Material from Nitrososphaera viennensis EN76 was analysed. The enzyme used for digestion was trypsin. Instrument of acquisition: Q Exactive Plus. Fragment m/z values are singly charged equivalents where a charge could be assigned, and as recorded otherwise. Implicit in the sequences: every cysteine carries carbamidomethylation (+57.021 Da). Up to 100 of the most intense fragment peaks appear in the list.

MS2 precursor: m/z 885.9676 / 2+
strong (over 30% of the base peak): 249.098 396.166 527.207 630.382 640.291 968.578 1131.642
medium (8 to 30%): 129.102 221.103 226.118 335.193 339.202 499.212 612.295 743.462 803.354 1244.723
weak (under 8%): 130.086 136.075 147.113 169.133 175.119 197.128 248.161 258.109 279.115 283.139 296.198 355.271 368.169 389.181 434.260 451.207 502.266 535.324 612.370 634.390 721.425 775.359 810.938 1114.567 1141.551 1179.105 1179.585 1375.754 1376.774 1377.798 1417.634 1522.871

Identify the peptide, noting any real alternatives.
#1 (-17.03)-QHFMLYPQIPVVSTK (confidence 99%)

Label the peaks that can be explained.
147.11 is y(1); 248.16 is y(2); 335.19 is y(3); 434.26 is y(4); 630.38 is y(6); 743.46 is y(7); 968.58 is y(9); 1131.64 is y(10); 1244.72 is y(11); 1375.75 is y(12); 249.10 is b(2); 396.17 is b(3); 527.21 is b(4); 640.29 is b(5); 803.35 is b(6); 1141.55 is b(9); 129.10 is y(1)-H2O; 130.09 is y(1)-NH3; 612.37 is y(6)-H2O; 221.10 is a(2); 368.17 is a(3); 499.21 is a(4); 612.30 is a(5); 775.36 is a(6); 169.13 is internal PV-CO; 197.13 is internal PV; 226.12 is internal PQ; 279.12 is internal FM; 296.20 is internal PVV; 339.20 is internal PQI; 389.18 is internal YPQ; 502.27 is internal LYPQ; 535.32 is internal PQIPV; 634.39 is internal PQIPVV; 136.08 is Imm-Y